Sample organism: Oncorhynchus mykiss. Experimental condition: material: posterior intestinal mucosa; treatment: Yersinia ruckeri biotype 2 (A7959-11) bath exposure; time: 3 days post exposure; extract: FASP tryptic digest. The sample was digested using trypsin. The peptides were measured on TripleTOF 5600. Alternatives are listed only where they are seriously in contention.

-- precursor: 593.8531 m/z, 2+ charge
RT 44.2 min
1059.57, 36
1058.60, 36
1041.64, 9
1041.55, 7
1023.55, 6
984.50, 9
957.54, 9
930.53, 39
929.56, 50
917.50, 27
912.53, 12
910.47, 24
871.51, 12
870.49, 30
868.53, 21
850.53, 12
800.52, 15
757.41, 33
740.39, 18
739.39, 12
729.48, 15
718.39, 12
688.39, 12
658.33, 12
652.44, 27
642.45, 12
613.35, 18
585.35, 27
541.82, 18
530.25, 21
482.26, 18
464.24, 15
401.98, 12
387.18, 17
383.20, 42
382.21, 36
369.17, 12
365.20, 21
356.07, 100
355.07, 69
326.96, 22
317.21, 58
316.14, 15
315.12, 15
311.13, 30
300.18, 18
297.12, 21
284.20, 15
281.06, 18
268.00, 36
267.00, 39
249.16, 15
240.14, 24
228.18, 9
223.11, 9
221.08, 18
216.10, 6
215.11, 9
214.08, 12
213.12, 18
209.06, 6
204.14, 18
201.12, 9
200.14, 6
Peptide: KEEASLVILGK - firm, 99%
Mods: none
Elemental formula: C53H95N13O17
Monoisotopic mass: 1185.6969 Da
Error: -4.4 ppm
Share of listed intensity explained: 28%
Cleavages seen: 9 of 10
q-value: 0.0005
Order not fixed by the main ion series: G10-K11
Fragment ions:
1059.57, 36 = n/a
1058.60, 36 = y10+
1041.64, 9 = n/a
1041.55, 7 = n/a
1023.55, 6 = b10-NH3+
984.50, 9 = n/a
957.54, 9 = n/a
930.53, 39 = n/a
929.56, 50 = y9+
917.50, 27 = n/a
912.53, 12 = y9-NH3+
910.47, 24 = n/a
871.51, 12 = n/a
870.49, 30 = b8+
868.53, 21 = n/a
850.53, 12 = n/a
800.52, 15 = y8+
757.41, 33 = b7+
740.39, 18 = b7-NH3+
739.39, 12 = b7-H2O+
729.48, 15 = y7+
718.39, 12 = n/a
688.39, 12 = n/a
658.33, 12 = b6+
652.44, 27 = n/a
642.45, 12 = y6+
613.35, 18 = n/a
585.35, 27 = parent-NH3++
541.82, 18 = n/a
530.25, 21 = n/a
482.26, 18 = n/a
464.24, 15 = n/a
401.98, 12 = n/a
387.18, 17 = b3+
383.20, 42 = n/a
382.21, 36 = n/a
369.17, 12 = b3-H2O+
365.20, 21 = n/a
356.07, 100 = n/a
355.07, 69 = n/a
326.96, 22 = n/a
317.21, 58 = y3+
316.14, 15 = n/a
315.12, 15 = n/a
311.13, 30 = n/a
300.18, 18 = n/a
297.12, 21 = n/a
284.20, 15 = n/a
281.06, 18 = n/a
268.00, 36 = n/a
267.00, 39 = n/a
249.16, 15 = n/a
240.14, 24 = n/a
228.18, 9 = n/a
223.11, 9 = n/a
221.08, 18 = n/a
216.10, 6 = n/a
215.11, 9 = n/a
214.08, 12 = n/a
213.12, 18 = n/a
209.06, 6 = n/a
204.14, 18 = y2+
201.12, 9 = n/a
200.14, 6 = n/a